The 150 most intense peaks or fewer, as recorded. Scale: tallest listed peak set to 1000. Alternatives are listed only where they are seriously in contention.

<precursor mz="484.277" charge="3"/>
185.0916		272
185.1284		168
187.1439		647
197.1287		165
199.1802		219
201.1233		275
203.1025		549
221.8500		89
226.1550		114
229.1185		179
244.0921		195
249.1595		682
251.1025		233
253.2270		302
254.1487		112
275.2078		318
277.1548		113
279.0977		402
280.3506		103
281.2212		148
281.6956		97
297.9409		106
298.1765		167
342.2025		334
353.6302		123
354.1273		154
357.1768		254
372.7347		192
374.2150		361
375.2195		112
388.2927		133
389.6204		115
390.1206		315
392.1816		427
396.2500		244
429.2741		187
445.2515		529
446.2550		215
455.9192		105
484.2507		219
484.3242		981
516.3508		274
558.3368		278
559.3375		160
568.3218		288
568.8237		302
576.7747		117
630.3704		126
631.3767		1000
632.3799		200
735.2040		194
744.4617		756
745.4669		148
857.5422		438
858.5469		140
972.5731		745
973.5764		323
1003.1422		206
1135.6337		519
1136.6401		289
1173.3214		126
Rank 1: TTIYDLLDQLKK
Estimated confidence: 0.99
Theoretical neutral mass: 1449.8079 Da | Matched intensity: 60% | Bonds covered: 9 of 11 | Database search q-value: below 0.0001 | From protein: ABC transporter, ATP-binding protein (CT2105, Q8KAQ1) | Taxon: Chlorobaculum tepidum | Measured neutral mass: 1449.809 Da | Residues the ladder does not order: none
Peak assignments:
185.0916 b2-H2O
201.1233 int(DL-CO)
203.1025 b2
229.1185 int(DL)
244.0921 int(DQ)
249.1595 int(IY-CO)
251.1025 int(YD-CO)
275.2078 y2
277.1548 int(IY)
279.0977 int(YD)
298.1765 b3-H2O
342.2025 int(DLL)
357.1768 int(LDQ)
372.7347 y6 2+
388.2927 y3
392.1816 int(IYD)
429.2741 y7 2+
516.3508 y4
568.3218 y9 2+
568.8237 y9 2+ isotope
631.3767 y5
632.3799 y5 isotope
744.4617 y6
745.4669 y6 isotope
857.5422 y7
858.5469 y7 isotope
972.5731 y8
973.5764 y8 isotope
1135.6337 y9
1136.6401 y9 isotope

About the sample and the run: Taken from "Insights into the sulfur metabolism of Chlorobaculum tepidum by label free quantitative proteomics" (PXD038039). Biological source: Chlorobaculum tepidum TLS. Lysis in S-TRAP buffer, TCEP/IAA, S-TRAP digestion, C18 desalting; nanoLC (C18, 45 min gradient for globules, 180 min for cells) on Orbitrap Fusion Lumos, DDA, HCD. Sample conditions: material: whole cell lysate; time: 40 hours post incubation. Protein cleavage by trypsin. The data were collected using HCD fragmentation.